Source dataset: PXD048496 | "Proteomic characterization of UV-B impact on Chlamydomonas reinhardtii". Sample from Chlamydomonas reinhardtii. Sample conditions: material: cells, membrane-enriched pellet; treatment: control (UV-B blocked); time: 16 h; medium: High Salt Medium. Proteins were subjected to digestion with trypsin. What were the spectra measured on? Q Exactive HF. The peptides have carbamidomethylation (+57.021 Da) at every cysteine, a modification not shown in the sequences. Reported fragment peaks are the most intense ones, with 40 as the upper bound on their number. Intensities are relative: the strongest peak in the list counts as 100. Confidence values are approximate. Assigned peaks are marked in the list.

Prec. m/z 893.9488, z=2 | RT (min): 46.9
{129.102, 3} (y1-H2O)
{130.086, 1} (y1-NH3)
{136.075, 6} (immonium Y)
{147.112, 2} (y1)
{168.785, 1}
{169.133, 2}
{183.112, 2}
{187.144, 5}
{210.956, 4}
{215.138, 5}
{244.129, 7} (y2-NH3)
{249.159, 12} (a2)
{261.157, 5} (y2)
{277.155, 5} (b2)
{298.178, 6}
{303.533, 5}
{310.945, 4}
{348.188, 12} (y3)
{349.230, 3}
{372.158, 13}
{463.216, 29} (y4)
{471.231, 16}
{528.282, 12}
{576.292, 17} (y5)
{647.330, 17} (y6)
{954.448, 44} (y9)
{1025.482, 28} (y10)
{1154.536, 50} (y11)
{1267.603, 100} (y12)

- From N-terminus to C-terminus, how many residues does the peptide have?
  Residue count: 17.

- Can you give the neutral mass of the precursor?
  1785.883 Da, obtained as 2 × (m/z − 1.00728).

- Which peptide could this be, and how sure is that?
  IYSGVLEAGSYALN(deam)SNK - strong

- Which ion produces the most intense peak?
  The signal at m/z 1267.603 is annotated y12: the last 12 residues (LEAGSYALNSNK), charge 1+.

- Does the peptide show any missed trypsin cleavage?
  Missed sites: 0.

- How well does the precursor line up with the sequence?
  Error +2.5 ppm vs. calculated m/z 893.9465.